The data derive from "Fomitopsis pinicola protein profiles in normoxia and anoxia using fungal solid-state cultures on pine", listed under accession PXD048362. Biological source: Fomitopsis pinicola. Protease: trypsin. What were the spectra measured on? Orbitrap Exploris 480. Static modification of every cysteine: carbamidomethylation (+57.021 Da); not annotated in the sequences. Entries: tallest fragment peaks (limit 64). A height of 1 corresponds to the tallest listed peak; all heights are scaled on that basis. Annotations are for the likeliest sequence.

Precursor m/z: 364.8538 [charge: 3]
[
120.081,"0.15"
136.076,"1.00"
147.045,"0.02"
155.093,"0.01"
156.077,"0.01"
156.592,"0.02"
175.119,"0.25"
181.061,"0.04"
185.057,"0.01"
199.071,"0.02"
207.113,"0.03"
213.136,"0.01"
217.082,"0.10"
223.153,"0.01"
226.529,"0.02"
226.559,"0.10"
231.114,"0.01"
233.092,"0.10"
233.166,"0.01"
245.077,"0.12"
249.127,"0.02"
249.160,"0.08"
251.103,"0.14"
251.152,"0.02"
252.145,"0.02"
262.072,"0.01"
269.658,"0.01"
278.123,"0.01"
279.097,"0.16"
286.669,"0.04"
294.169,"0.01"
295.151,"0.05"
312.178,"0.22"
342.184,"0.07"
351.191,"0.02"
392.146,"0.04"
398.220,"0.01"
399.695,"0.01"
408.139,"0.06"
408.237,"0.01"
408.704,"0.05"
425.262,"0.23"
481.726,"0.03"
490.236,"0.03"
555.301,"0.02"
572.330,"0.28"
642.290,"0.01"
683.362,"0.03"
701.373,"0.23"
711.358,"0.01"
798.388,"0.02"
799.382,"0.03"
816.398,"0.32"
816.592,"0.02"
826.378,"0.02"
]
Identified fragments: Imm-F = 120.081, Imm-Y = 136.076, y2 2+ = 156.592, y1 = 175.119, y3 2+ = 213.136, internal DE-CO = 217.082, internal LH-CO = 223.153, internal DE = 245.077, a2 = 249.160, internal YD-CO = 251.103, internal LH = 251.152, internal YD = 279.097, y4 2+ = 286.669, y2-H2O = 294.169, y2-NH3 = 295.151, y2 = 312.178, y5-H2O 2+ = 342.184, y5 2+ = 351.191, internal DEF = 392.146, internal FLH = 398.220, y6-H2O 2+ = 399.695, internal YDE = 408.139, y3-NH3 = 408.237, y6 2+ = 408.704, y3 = 425.262, y7-NH3 2+ = 481.726, y7 2+ = 490.236, y4-NH3 = 555.301, y4 = 572.330, y5-H2O = 683.362, y5 = 701.373, y6-H2O = 798.388, y6 = 816.398
ID: IYDEFLHR (99%)
Modified residues: none
Elemental formula: C51H73N13O14
Calculated mass: 1091.5400 Da
Precursor mass error: -0.4 ppm
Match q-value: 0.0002
Measured neutral mass: 1091.540 Da
Residues whose order the peaks leave open: none